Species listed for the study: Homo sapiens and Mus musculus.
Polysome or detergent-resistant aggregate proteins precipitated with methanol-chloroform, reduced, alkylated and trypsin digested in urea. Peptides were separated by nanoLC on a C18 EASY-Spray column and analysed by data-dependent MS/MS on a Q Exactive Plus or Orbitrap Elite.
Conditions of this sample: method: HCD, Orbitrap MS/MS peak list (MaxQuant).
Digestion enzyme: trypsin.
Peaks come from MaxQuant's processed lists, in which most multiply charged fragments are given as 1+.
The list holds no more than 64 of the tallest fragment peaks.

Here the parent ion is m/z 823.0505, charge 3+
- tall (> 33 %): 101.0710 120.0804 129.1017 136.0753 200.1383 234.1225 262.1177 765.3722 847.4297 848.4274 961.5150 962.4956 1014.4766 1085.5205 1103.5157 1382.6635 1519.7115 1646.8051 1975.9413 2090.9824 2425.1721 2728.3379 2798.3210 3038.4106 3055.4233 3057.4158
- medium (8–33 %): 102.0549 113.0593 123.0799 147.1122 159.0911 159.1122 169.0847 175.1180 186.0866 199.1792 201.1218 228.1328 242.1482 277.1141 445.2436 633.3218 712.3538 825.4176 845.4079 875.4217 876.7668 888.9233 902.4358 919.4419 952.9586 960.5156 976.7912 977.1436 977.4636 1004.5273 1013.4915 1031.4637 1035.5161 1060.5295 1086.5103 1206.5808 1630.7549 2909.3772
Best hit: unknown